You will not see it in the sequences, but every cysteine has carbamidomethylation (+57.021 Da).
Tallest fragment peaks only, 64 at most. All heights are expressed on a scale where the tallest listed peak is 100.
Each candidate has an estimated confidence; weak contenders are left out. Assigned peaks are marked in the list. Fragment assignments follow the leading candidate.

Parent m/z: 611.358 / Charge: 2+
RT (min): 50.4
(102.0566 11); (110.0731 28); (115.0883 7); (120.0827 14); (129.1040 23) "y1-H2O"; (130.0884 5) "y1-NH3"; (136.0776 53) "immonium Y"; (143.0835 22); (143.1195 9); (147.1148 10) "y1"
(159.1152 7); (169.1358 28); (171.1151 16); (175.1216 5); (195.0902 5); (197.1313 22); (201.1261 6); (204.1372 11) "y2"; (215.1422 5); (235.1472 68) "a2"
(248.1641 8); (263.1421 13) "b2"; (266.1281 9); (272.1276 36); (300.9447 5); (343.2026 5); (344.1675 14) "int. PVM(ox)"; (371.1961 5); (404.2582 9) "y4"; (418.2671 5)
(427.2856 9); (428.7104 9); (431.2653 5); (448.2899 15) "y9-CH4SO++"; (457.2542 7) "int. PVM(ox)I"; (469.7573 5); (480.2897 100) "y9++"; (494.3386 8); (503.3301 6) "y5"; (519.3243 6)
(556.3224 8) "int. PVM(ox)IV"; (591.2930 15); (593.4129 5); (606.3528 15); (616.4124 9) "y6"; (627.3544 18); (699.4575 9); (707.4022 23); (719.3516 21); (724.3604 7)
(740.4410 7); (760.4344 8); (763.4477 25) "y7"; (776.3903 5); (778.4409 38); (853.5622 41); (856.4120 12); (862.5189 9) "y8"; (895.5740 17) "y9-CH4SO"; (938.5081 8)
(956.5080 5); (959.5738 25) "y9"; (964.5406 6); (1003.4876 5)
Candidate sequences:
1. YVPVM(ox)IVSIGK (95%)
Modifications: oxidation on M5; Monoisotopic mass: 1220.6839 Da; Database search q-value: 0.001; Source protein: Nitroreductase family protein (RAK27_07095, A0AAW9K3Z7); Organism: Carnobacterium maltaromaticum; Precursor neutral mass: 1220.701 Da

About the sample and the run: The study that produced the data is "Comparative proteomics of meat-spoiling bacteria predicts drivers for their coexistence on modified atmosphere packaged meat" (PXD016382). Conditions of this sample: material: bacterial cells; medium: meat simulation medium; time: exponential growth phase. Protein cleavage by trypsin. Fragment spectra were generated by HCD and measured on Q Exactive HF-X.